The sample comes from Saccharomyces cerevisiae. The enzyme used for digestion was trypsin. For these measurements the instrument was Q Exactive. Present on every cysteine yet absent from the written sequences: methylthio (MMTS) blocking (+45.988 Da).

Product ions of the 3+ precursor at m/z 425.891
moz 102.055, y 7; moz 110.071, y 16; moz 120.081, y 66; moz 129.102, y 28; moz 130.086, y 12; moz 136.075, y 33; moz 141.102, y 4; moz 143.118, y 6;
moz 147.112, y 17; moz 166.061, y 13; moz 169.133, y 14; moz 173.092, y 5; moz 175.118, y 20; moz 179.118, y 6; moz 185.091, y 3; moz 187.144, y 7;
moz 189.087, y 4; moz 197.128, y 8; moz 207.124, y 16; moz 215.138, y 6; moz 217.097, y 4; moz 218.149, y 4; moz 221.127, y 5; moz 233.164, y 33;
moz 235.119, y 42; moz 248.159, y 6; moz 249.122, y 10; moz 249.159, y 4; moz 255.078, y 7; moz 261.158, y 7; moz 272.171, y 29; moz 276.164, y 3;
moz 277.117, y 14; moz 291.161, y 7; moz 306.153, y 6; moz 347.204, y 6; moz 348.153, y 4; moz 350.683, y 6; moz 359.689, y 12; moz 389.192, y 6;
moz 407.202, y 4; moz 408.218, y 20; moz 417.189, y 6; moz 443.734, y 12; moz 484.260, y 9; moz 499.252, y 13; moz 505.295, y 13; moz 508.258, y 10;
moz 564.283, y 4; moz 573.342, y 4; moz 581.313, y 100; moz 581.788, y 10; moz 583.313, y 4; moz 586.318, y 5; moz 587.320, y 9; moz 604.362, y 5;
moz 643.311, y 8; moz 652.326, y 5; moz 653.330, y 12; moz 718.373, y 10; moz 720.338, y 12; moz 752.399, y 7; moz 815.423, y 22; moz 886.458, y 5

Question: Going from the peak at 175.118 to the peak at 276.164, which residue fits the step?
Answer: They sit 101.046 apart, and that matches threonine (T) (residue mass 101.048).

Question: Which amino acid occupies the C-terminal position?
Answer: R, arginine.

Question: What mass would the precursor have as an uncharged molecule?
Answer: Take the m/z, subtract 1.00728, multiply what remains by 3, and you get 1274.651 Da.

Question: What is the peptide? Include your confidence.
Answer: IFEAPHPHATR, 99%

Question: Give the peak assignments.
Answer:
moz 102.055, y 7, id immonium E; moz 110.071, y 16, id immonium H; moz 120.081, y 66, id immonium F; moz 129.102, y 28, id ?; moz 130.086, y 12, id ?; moz 136.075, y 33, id ?; moz 141.102, y 4, id ?; moz 143.118, y 6, id ?;
moz 147.112, y 17, id ?; moz 166.061, y 13, id ?; moz 169.133, y 14, id ?; moz 173.092, y 5, id AT internal; moz 175.118, y 20, id y1; moz 179.118, y 6, id ?; moz 185.091, y 3, id ?; moz 187.144, y 7, id ?;
moz 189.087, y 4, id ?; moz 197.128, y 8, id ?; moz 207.124, y 16, id PH-CO internal; moz 215.138, y 6, id ?; moz 217.097, y 4, id ?; moz 218.149, y 4, id ?; moz 221.127, y 5, id ?; moz 233.164, y 33, id a2;
moz 235.119, y 42, id PH internal; moz 248.159, y 6, id ?; moz 249.122, y 10, id FE-CO internal; moz 249.159, y 4, id ?; moz 255.078, y 7, id ?; moz 261.158, y 7, id b2; moz 272.171, y 29, id ?; moz 276.164, y 3, id y2;
moz 277.117, y 14, id FE internal; moz 291.161, y 7, id y5^2; moz 306.153, y 6, id APH internal; moz 347.204, y 6, id y3; moz 348.153, y 4, id FEA internal; moz 350.683, y 6, id y6-H2O^2; moz 359.689, y 12, id y6^2; moz 389.192, y 6, id ?;
moz 407.202, y 4, id PHAT internal; moz 408.218, y 20, id y7^2; moz 417.189, y 6, id ?; moz 443.734, y 12, id y8^2; moz 484.260, y 9, id y4; moz 499.252, y 13, id y9-H2O^2; moz 505.295, y 13, id ?; moz 508.258, y 10, id y9^2;
moz 564.283, y 4, id y5-NH3; moz 573.342, y 4, id ?; moz 581.313, y 100, id y5; moz 581.788, y 10, id y10^2; moz 583.313, y 4, id ?; moz 586.318, y 5, id ?; moz 587.320, y 9, id ?; moz 604.362, y 5, id ?;
moz 643.311, y 8, id ?; moz 652.326, y 5, id ?; moz 653.330, y 12, id ?; moz 718.373, y 10, id y6; moz 720.338, y 12, id ?; moz 752.399, y 7, id ?; moz 815.423, y 22, id y7; moz 886.458, y 5, id y8